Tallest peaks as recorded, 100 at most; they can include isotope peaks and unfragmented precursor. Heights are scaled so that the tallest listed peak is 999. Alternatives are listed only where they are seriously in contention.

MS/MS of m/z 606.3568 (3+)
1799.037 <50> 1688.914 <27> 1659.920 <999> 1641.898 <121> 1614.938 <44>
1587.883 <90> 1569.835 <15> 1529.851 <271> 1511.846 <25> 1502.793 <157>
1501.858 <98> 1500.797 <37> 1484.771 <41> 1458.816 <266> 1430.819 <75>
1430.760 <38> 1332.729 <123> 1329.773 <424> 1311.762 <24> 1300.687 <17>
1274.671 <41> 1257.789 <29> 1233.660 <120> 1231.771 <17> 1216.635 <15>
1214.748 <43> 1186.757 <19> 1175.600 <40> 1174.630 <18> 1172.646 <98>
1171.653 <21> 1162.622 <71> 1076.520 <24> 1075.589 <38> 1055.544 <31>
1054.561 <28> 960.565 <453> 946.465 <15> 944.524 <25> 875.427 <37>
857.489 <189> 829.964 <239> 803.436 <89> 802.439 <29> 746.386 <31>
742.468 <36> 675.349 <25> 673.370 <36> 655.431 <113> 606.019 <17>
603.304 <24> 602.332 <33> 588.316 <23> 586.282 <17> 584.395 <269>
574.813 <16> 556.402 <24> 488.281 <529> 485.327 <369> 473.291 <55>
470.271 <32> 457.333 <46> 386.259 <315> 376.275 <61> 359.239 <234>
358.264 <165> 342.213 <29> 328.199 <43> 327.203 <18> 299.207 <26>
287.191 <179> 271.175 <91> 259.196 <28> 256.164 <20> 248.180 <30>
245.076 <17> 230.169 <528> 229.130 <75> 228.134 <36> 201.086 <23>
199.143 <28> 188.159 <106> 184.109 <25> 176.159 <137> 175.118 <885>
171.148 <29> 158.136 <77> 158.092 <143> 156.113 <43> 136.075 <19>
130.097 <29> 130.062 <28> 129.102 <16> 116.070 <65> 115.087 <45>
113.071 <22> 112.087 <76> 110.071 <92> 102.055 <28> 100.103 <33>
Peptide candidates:
- [TMT6plex]-GVVVASDK[TMT6plex]DEAIR, probability 99%
Mods: a TMT 6/10/11-plex tag on the N-terminus and a TMT 6/10/11-plex tag on K8
Error: +1.4 ppm
Matched intensity: 65%
Backbone bonds with an ion: 12 of 12
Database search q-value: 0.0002
Protein: Trifunctional purine biosynthetic protein adenosine-3 (NEMVEDRAFT_v1g114087, A7SD96)
Residues: 159-171
Organism: Nematostella vectensis
Fragment matches: {"175.118": "y1", "359.239": "y3", "488.281": "y4", "603.304": "y5", "960.565": "y6", "1075.589": "y7", "1162.622": "y8", "1233.660": "y9", "1332.729": "y10", "287.191": "b1", "386.259": "b2", "485.327": "b3", "584.395": "b4", "655.431": "b5", "742.468": "b6", "857.489": "b7", "1214.748": "b8", "1329.773": "b9", "1458.816": "b10", "1529.851": "b11", "158.092": "y1-NH3", "271.175": "y2-NH3", "342.213": "y3-NH3", "470.271": "y4-H2O", "586.282": "y5-NH3", "1216.635": "y9-NH3", "1311.762": "b9-H2O", "1511.846": "b11-H2O", "259.196": "a1", "358.264": "a2", "457.333": "a3", "556.402": "a4", "1186.757": "a8", "1430.819": "a10", "1501.858": "a11", "171.148": "int VV-CO", "199.143": "int VV", "201.086": "int EA", "245.076": "int DE", "473.291": "int DK[TMT6plex]", "588.316": "int DK[TMT6plex]D", "602.332": "int K[TMT6plex]DE", "673.370": "int K[TMT6plex]DEA", "675.349": "int SDK[TMT6plex]D", "102.055": "E immonium", "112.087": "R-NH3 immonium", "230.169": "whole tag"}

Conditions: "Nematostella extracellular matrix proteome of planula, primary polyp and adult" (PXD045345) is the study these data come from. Species of origin: Nematostella vectensis. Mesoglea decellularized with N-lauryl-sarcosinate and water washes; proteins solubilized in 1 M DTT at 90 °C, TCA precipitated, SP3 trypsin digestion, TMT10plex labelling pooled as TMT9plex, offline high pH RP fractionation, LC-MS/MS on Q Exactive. The sample: material: decellularized mesoglea (extracellular matrix). Enzyme used for proteolysis: trypsin. The mass spectrometer used for acquisition was Q Exactive.